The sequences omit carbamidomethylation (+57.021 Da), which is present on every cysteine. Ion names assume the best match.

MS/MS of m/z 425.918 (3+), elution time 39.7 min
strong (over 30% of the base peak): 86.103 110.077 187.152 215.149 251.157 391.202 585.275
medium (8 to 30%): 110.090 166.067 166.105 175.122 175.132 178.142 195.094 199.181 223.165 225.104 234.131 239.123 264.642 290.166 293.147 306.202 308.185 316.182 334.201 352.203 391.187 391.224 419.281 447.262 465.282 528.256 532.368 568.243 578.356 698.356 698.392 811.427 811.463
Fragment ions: y1 175.122, y3 391.187, y4 528.256, y5 585.275, y6 698.356, y7 811.427, b3 352.203, b4 465.282, b5 578.356, y5-NH3 568.243
Possible peptides:
  IHTLLIGHSER [almost certain]
Formula: C56H94N18O16
Monoisotopic mass: 1274.7095 Da
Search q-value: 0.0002
Species: Helicobacter pylori
Residues the ladder does not order: I1-T3, S9-E10

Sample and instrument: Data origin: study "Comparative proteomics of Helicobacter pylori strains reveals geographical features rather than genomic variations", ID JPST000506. The sample: organism: Helicobacter pylori. Proteolytic enzyme: trypsin.